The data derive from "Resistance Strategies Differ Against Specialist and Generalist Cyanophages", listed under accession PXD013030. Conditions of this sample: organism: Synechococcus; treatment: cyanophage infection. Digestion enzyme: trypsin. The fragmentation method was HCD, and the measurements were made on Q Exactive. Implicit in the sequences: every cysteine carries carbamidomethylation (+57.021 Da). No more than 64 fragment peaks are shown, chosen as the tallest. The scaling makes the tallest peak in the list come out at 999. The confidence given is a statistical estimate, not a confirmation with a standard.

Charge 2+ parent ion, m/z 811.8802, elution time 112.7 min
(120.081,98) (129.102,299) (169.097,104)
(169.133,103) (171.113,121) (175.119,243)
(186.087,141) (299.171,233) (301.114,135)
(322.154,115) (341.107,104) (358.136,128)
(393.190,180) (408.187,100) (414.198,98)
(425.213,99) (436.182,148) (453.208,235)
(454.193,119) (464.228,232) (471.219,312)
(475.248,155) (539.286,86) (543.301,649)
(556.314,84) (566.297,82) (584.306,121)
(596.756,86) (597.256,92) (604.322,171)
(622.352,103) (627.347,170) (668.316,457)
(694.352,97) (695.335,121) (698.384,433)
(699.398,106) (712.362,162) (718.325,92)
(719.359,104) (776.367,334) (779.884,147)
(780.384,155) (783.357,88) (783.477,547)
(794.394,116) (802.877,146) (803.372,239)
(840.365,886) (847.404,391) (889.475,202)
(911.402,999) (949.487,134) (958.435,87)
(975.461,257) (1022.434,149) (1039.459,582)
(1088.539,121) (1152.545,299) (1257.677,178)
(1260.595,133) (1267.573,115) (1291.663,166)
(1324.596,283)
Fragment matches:
y1 175.119
y2 322.154
y3 393.190
y4 464.228
y6 668.316
y8 840.365
y9 911.402
y10 1039.459
y11 1152.545
y12 1267.573
y13 1324.596
b2 171.113
b3 299.171
b5 471.219
b6 584.306
b7 712.362
y6-CH4SO 604.322
y8-CH4SO 776.367
y9-CH4SO 847.404
y10-CH4SO 975.461
y10-NH3 1022.434
y13-CH4SO 1260.595
b5-H2O 453.208
b5-NH3 454.193
b6-H2O 566.297
b7-H2O 694.352
b7-NH3 695.335
p-CH4SO 2+ 779.884
p-H2O 2+ 802.877
p-NH3 2+ 803.372
int(GQ) 186.087
int(QGD) 301.114
int(GQGD) 358.136
int(QGDL) 414.198
F immonium 120.081
p-CH4SO 2+ isotope 780.384
Proposed sequence: LGQGDLQAGDGFAAM[Oxidation]R, probability 99%
Modifications: oxidation on M15; Formula: C67H107N21O24S; Mass error: -3.7 ppm; Bond coverage: 12 of 15; Precursor neutral mass: 1621.746 Da; Order not fixed by the main ion series: L1-G2, G9-D10, G11-F12